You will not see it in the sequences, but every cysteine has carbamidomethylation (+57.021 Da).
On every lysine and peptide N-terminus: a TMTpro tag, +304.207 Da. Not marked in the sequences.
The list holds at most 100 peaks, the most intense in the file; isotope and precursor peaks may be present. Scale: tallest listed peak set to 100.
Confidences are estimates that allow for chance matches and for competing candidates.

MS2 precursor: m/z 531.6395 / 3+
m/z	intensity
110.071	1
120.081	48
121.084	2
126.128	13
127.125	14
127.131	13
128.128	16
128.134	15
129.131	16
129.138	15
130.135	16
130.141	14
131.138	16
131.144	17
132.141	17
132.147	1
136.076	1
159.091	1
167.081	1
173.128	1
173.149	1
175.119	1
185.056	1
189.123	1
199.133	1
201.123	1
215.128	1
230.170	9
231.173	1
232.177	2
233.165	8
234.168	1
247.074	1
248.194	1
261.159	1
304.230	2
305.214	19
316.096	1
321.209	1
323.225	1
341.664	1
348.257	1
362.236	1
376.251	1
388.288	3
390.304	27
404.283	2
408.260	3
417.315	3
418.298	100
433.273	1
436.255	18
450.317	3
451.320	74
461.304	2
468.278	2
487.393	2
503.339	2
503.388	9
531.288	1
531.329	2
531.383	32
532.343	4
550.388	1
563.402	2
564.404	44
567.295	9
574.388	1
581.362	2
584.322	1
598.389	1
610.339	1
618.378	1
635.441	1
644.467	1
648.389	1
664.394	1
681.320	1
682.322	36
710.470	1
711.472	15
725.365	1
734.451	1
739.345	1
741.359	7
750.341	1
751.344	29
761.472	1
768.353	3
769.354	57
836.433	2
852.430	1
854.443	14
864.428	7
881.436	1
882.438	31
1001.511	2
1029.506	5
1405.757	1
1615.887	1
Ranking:
  MMDSLFLK | 0.99
Formula: C60[13C]14H123N11[15N]4O18S2
Mass error: +0.2 ppm
Share of listed intensity explained: 71%
Bond coverage: 7 of 7
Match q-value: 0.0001
Source protein: U3 small nucleolar ribonucleoprotein protein MPP10 (Mphosph10, Q810V0)
Protein positions: 500-507
Taxon: Mus musculus
Order not fixed by the main ion series: none
Fragment ions: y1 at 451.320, y2 at 564.404, y3 at 711.472, b1 at 436.255, b2 at 567.295, b3 at 682.322, b4 at 769.354, b5 at 882.438, b6 at 1029.506, b4-H2O at 751.344, b5-H2O at 864.428, a1 at 408.260, a4 at 741.359, a5 at 854.443, a6 at 1001.511, int(SL-CO) at 173.128, int(SL) at 201.123, int(LF-CO) at 233.165, int(MD) at 247.074, int(LF) at 261.159, immonium F at 120.081, intact tag at 305.214, reporter ion at 126.128, reporter ion at 127.125, reporter ion at 127.131, reporter ion at 128.128, reporter ion at 128.134, reporter ion at 129.131, reporter ion at 129.138, reporter ion at 130.135, reporter ion at 130.141, reporter ion at 131.138, reporter ion at 131.144, reporter ion at 132.141, reporter ion at 132.147, immonium F+i at 121.084, int(LF-CO)+i at 234.168

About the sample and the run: Organism: Mus musculus. Sample conditions: material: chondrocytes; extract: total protein (unenriched); fraction: 08. Digestion of the proteins employed trypsin. Measured on Orbitrap Fusion Lumos.